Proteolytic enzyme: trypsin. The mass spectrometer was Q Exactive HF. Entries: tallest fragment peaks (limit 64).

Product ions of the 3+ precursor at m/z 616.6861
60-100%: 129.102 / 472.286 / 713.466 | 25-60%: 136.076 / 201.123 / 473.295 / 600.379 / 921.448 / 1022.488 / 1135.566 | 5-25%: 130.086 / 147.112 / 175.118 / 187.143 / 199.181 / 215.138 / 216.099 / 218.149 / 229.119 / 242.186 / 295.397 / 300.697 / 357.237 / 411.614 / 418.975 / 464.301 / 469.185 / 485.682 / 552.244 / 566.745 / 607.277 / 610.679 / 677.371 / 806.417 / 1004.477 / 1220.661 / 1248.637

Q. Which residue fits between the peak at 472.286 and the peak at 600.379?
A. A gap of 128.093 fits lysine (K), residue mass 128.095.

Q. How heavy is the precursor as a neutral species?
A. Multiplying (m/z − 1.00728) by 3 gives a neutral mass of 1847.036 Da.

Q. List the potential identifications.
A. RPYLFEDTIIKPISR
Assignment confidence: very high

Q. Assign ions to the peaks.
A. 136.08 imm. Y | 175.12 y1 | 187.14 int. TI-CO | 201.12 int. IS | 215.14 int. TI | 242.19 int. IK | 300.70 y5^2 | 357.24 y6^2 | 464.30 y8^2 | 472.29 y4 | 600.38 y5 | 610.68 precursor-H2O^3 | 677.37 b5 | 713.47 y6 | 806.42 b6 | 921.45 b7 | 1004.48 b8-H2O | 1022.49 b8 | 1135.57 b9